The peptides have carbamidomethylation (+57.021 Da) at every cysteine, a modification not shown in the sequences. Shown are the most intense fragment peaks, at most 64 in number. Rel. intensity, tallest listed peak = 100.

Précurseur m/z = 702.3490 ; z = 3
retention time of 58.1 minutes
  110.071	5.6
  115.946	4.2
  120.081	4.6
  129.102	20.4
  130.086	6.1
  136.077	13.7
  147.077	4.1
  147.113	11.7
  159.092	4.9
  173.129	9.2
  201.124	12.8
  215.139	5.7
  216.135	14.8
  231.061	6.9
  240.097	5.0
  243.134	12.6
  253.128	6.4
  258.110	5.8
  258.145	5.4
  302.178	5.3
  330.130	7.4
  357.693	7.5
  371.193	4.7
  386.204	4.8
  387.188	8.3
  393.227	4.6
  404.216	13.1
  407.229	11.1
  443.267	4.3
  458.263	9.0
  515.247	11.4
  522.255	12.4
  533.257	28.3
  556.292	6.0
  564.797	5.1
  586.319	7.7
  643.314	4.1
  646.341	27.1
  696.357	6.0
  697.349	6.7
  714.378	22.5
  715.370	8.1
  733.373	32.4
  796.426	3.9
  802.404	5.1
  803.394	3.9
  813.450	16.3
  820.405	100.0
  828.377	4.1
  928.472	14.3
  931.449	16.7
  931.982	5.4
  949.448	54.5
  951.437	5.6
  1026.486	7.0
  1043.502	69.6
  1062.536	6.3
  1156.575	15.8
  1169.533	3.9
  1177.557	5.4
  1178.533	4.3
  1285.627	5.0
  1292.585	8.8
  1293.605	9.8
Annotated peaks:
m/z 129.10: y1-H2O
m/z 130.09: y1-NH3
m/z 147.11: y1
m/z 173.13: internal SL-CO
m/z 201.12: internal SL
m/z 215.14: internal LE-CO
m/z 216.14: b2
m/z 231.06: internal DD
m/z 240.10: internal EQ-H2O
m/z 243.13: internal LE
m/z 258.11: internal EQ
m/z 258.15: y2-H2O
m/z 330.13: internal VDD
m/z 357.69: b6^2+
m/z 371.19: internal LEQ
m/z 386.20: y3-H2O
m/z 387.19: y3-NH3
m/z 404.22: y3
m/z 407.23: b7^2+
m/z 458.26: b4
m/z 515.25: y4-H2O
m/z 522.26: b9^2+
m/z 533.26: y4
m/z 586.32: b5
m/z 643.31: b11^2+
m/z 646.34: y5
m/z 697.35: b6-NH3
m/z 714.38: b6
m/z 733.37: y6
m/z 796.43: b7-NH3
m/z 813.45: b7
m/z 820.41: y7
m/z 928.47: b8
m/z 949.45: y8
m/z 1043.50: b9
m/z 1062.54: y9
m/z 1156.58: b10
m/z 1177.56: y10
m/z 1285.63: b11
m/z 1292.59: y11
Rank 1: SKLEQQVDDLESSLEQEK
Estimated probability: 0.99
Precursor error: +3.8 ppm
Backbone bonds with an ion: 14 of 17
From protein: Myosin-3 (Myh3, P13541)
Residues: 1026-1043
Observed mass: 2104.025 Da
Order not shown by the fragments: S1-K2, L3-E4, Q16-E17

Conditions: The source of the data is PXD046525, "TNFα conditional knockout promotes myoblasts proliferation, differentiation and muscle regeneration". Sample from Mus musculus. Sample details: material: primary myoblasts; genotype: floxed control (Tnf flox); time: 2 days differentiation; extract: nuclear protein fraction. The proteins had been digested by trypsin. Acquisition: HCD on Orbitrap Exploris 480.